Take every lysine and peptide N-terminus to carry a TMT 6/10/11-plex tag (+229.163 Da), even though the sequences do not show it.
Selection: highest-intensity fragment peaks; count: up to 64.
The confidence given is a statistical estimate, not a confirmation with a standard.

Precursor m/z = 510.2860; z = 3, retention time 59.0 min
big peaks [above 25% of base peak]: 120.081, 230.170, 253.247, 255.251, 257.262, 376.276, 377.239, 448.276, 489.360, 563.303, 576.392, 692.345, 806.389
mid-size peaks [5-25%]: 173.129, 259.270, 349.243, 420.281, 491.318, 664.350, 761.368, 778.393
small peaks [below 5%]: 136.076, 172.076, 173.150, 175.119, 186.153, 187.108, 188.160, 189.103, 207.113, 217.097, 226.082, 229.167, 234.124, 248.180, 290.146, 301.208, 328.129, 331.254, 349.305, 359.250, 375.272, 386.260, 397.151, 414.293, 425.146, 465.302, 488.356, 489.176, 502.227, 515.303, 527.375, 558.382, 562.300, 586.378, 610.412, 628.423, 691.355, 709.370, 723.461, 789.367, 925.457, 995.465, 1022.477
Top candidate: FADENFSLK
Confidence in the match: high
Formula: C65[13C]8H111N13[15N]2O20 | Theoretical neutral mass: 1527.8339 Da | Bond coverage: 8 of 8 | Neutral mass: 1527.836 Da | Stretches of unproven order: none
Fragment matches: 120.08 is imm F; 230.17 is intact tag; 349.24 is a1; 359.25 is y1-NH3; 376.28 is y1; 377.24 is b1; 420.28 is a2; 448.28 is b2; 489.36 is y2; 558.38 is y3-H2O; 563.30 is b3; 576.39 is y3; 664.35 is a4; 692.35 is b4; 723.46 is y4; 778.39 is a5; 789.37 is b5-NH3; 806.39 is b5; 1022.48 is b7-H2O

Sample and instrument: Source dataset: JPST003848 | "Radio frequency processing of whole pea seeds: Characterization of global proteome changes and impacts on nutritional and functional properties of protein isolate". The specimen is from Lathyrus oleraceus subsp. oleraceus. Sample details: material: seed protein isolate. For digestion, trypsin was used. MS instrument: Q Exactive.